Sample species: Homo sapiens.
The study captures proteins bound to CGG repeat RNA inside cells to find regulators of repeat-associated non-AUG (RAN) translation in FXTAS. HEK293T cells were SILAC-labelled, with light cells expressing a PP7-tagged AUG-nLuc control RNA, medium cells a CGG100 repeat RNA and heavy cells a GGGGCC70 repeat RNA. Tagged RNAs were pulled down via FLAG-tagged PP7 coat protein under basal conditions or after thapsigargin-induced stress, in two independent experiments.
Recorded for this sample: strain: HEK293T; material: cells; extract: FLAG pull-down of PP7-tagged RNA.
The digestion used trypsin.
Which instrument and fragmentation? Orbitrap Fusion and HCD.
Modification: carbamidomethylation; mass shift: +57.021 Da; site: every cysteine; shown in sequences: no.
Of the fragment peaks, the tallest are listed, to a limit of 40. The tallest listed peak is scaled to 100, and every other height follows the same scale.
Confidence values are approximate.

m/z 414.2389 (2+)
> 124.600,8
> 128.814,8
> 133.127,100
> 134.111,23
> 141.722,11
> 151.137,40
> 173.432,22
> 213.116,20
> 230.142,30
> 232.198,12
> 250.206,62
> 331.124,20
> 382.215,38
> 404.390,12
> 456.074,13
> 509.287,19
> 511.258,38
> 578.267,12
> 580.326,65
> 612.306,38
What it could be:
  DK[Label:2H(4)]ASGDVK[Label:2H(4)] [99%]
Elemental formula: C33H50[2H]8N10O14 | Explained intensity: 63% | Backbone bonds with an ion: 4 of 7 | Protein: Treacle protein (TCOF1, Q13428) | Species: Homo sapiens
Ion assignments: y1-H2O at 133.127; y6 at 580.326; y2 at 250.206; y1 at 151.137; b2-H2O at 230.142; y1-NH3 at 134.111; ASGD internal at 331.124; y5 at 509.287; b6 at 578.267